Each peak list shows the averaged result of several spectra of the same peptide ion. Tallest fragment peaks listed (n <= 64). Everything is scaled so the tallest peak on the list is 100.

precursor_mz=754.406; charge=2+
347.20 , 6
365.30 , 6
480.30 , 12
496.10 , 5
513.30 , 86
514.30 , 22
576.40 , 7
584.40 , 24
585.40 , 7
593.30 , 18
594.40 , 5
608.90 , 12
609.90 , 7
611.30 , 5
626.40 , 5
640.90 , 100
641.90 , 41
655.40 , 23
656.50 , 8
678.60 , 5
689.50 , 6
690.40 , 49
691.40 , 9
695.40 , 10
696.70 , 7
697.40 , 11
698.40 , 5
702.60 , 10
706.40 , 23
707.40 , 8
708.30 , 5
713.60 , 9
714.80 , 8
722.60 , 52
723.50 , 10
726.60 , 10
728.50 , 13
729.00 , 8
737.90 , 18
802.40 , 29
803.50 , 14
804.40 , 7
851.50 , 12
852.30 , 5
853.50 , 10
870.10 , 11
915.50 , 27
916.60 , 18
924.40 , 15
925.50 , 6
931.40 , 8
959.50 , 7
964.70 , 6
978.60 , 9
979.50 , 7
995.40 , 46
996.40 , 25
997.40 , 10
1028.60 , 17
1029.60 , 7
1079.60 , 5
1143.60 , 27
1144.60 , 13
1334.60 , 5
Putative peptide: NLHDLLM[Oxidation]AAPAGLR, probability 99%
PTMs: oxidation on M7 | Formula: C65H110N20O19S | Monoisotopic mass: 1506.7977 Da | Share of listed intensity explained: 61% | Cleavages seen: 9 of 13 | Species: Escherichia coli
Peak labels:
513.30 → y5
584.40 → y6
655.40 → y7
802.40 → y8
915.50 → y9
1028.60 → y10
1143.60 → y11
640.90 → y12 2+
697.40 → y13 2+
365.30 → b3
480.30 → b4
593.30 → b5
706.40 → b6
853.50 → b7
924.40 → b8
995.40 → b9
347.20 → b3-H2O
576.40 → b5-NH3
689.50 → b6-NH3
514.30 → y5 13C
585.40 → y6 13C
594.40 → b5 13C
656.50 → y7 13C
707.40 → b6 13C
803.50 → y8 13C
916.60 → y9 13C
925.50 → b8 13C
996.40 → b9 13C
1029.60 → y10 13C
1144.60 → y11 13C

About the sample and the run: This one is from Escherichia coli. Dissociation method: CID. Low-resolution MS/MS; allow 0.5 m/z on fragment masses.